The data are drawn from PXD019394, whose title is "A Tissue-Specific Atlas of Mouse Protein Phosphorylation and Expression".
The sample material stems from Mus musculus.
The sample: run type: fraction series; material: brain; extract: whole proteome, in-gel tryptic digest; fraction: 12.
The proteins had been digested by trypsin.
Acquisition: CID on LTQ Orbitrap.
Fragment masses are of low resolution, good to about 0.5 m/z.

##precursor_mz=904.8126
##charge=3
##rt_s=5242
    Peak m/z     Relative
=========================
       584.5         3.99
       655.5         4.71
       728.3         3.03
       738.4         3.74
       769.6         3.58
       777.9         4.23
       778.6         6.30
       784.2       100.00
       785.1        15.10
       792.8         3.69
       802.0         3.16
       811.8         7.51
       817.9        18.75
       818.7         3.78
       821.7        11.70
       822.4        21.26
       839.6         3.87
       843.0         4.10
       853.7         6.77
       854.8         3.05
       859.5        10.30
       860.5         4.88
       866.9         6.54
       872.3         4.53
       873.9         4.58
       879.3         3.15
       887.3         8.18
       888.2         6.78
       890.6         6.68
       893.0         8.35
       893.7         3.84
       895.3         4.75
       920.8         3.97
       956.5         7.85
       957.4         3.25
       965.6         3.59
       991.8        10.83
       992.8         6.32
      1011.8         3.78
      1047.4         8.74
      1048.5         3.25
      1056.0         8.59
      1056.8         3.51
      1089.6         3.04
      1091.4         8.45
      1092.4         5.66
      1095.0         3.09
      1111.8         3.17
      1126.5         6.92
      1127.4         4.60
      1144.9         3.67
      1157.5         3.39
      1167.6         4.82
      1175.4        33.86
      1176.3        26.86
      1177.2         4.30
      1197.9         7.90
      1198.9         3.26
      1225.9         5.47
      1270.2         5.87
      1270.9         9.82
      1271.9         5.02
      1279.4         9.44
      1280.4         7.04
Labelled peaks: y23+++ = 784.2, y24+++ = 817.9, y7-NH3 = 822.4, y7 = 839.6, b18++ = 887.3, y19++ = 991.8, y20++ or b22-H2O++ = 1056.0, y21++ = 1091.4, y11 = 1167.6, y23++ = 1175.4, b25++ = 1279.4
Top candidate: DFTPAAQAAFQKVVAGVATALAHKYH - 99%
Modifications: none; Calculated monoisotopic mass: 2711.4184 Da; Precursor error: -0.9 ppm; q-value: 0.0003; Measured neutral mass: 2711.416 Da